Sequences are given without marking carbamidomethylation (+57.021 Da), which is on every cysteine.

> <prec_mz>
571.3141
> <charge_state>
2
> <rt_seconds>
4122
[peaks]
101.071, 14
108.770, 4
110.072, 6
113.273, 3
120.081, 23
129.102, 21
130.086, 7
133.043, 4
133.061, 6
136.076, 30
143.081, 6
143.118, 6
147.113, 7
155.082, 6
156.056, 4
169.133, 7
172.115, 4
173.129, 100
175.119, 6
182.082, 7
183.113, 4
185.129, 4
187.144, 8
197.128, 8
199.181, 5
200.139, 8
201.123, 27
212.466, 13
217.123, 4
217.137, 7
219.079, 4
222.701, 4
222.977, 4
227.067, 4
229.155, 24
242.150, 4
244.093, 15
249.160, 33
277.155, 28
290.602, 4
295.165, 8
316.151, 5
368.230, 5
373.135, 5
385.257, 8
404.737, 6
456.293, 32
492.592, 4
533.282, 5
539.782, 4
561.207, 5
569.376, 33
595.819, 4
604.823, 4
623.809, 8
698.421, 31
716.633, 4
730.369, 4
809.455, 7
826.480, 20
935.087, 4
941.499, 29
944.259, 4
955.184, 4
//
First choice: SLDQEIARPL
Assignment confidence: 99%
Other candidates: none found
Modifications: none | Calculated mass: 1140.6139 Da | Precursor mass error: -0.2 ppm | Matched intensity: 51% | Source protein: Nestin (NES, P48681) | Position in protein: 790-799 | Protein's organism: Homo sapiens | Observed mass: 1140.614 Da | Order taken from the database: S1-L2, P9-L10
Peak labels:
mz,ion
173.129,a2
569.376,y5
456.293,y4
698.421,y6
941.499,y8
201.123,b2
229.155,y2
826.480,y7
244.093,int. DQ
101.071,immonium Q
385.257,y3
809.455,y7-NH3
404.737,y7-H2O++
368.230,y3-NH3
316.151,b3
373.135,int. DQE
183.113,b2-H2O
185.129,int. IA

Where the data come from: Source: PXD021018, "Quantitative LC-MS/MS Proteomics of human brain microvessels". Sample species: Homo sapiens. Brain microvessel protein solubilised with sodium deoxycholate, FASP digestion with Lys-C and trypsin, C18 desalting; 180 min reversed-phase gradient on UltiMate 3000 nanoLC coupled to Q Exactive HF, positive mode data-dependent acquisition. The sample: material: brain microvessels; extract: tryptic peptides (FASP). Protease: trypsin. Instrument: Q Exactive HF; fragmentation: HCD.